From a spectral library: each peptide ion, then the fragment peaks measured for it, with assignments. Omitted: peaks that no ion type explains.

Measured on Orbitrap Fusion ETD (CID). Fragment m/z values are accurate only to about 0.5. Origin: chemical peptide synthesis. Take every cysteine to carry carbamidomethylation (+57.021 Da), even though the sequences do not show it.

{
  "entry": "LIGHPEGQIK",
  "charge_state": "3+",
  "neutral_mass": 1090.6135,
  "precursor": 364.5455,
  "peaks": [[110.14, 37, "imm(H)"], [199.20, 276, "a(2)"], [227.21, 113, "b(2)"], [336.31, 224, "y(6)^2"], [358.62, 80, "p-H2O^3"], [421.30, 47, "b(4)"], [433.23, 1000, "y(8)^2"], [445.24, 40, "y(4)"], [489.93, 476, "y(9)^2"], [671.35, 79, "y(6)"], [672.47, 30, "y(6)+i"]]
}
Assignment confidence: high

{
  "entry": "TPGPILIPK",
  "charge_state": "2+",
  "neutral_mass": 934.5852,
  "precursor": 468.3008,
  "peaks": [[171.14, 88, "a(2)"], [199.12, 255, "b(2)"], [226.12, 121, "y(2)-H2O"], [244.13, 450, "y(2)"], [357.20, 114, "y(3)"], [369.41, 381, "y(7)^2"], [417.97, 1000, "y(8)^2"], [459.56, 896, "p-H2O^2"], [562.34, 78, "b(6)-NH3"], [579.47, 107, "b(6)"], [583.39, 80, "y(5)"], [674.41, 174, "b(7)-H2O"], [680.44, 119, "y(6)"], [692.44, 385, "b(7)"], [693.40, 142, "b(7)+i"], [737.46, 527, "y(7)"], [738.47, 202, "y(7)+i"]]
}
Assignment confidence: high